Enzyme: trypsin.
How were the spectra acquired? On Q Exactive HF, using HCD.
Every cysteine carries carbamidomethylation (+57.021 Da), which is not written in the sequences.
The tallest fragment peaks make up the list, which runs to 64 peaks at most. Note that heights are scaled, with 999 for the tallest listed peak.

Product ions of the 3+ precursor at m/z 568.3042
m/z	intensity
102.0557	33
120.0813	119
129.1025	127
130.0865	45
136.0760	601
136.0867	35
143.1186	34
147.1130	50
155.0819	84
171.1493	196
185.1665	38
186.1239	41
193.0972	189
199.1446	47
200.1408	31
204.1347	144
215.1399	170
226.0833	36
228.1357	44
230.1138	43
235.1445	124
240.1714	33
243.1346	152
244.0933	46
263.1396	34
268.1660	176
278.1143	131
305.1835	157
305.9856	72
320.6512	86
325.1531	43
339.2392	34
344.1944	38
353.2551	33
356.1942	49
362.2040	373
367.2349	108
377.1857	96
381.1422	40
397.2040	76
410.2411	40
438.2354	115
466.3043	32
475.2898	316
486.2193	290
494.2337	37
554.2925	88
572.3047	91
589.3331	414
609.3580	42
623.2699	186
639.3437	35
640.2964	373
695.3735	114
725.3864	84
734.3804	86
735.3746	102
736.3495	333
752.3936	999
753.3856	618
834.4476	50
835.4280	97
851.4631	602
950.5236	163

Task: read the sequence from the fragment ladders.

From precursor m/z 568.3042 and charge 3+, the neutral mass comes to 1701.891 Da.

y ladder as read from the C-terminus, with water plus a proton (19.018) as the base:
y1 147.1130: +128.0952 = K
y2 204.1347: +57.0217 = G
y3 305.1835: +101.0488 = T
y4 362.2040: +57.0205 = G
y5 475.2898: +113.0858 = L/I
y6 589.3331: +114.0433 = N
y7 752.3936: +163.0605 = Y
y8 851.4631: +99.0695 = V
y9 950.5236: +99.0605 = V
Final y -> MH+: 752.37 = a gap of unknown composition

b series, read from the N-terminus, beginning at a proton (1.007):
b2 243.1346: +242.1273 = tentatively E + L/I, or K + N, order unknown
b4 486.2193: +243.0847 = tentatively D + Q, or E + N, or G + W, order unknown
b6 640.2964: +154.0771 = tentatively G + P, order unknown
b7 753.3856: +113.0892 = L/I

These steps get as far as [242.1273][243.0847][154.0771]LVVYNLGTGK, leaving the gaps open. I and L are not distinguished.

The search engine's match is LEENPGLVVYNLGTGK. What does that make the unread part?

LE accounts for the 242.1273 gap (calc. 242.127).
EN accounts for the 243.0847 gap (calc. 243.086).
PG accounts for the 154.0771 gap (calc. 154.074).
Peptide mass: 1701.894 Da (calculated).

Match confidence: high, 99%
Assigned peaks: y7 = 752.3936 | b7 = 753.3856 | y8 = 851.4631 | Y immonium = 136.0760 | y6 = 589.3331 | b6 = 640.2964 | y4 = 362.2040 | b7-NH3 = 736.3495 | y5 = 475.2898 | b4 = 486.2193 | internal VV-CO = 171.1493 | b6-NH3 = 623.2699 | internal PGL = 268.1660 | a2 = 215.1399 | y9 = 950.5236 | y3 = 305.1835 | b2 = 243.1346 | y2 = 204.1347 | internal YN = 278.1143 | y1-H2O = 129.1025 | internal VY-CO = 235.1445 | internal PGLV = 367.2349 | b7-H2O = 735.3746 | b8-NH3 = 835.4280 | internal VYN = 377.1857 | y6-NH3 = 572.3047 | y7-H2O = 734.3804 | a7 = 725.3864 | internal PG = 155.0819 | b8-H2O = 834.4476 | y1 = 147.1130 | internal VV = 199.1446 | internal EN = 244.0933 | y1-NH3 = 130.0865 | internal NL = 228.1357 | y12^2+ = 609.3580 | y2-H2O = 186.1239 | y4-H2O = 344.1944 | internal EN-H2O = 226.0833 | internal VY = 263.1396 | E immonium = 102.0557 | internal PGLVV = 466.3043 | internal NL-CO = 200.1408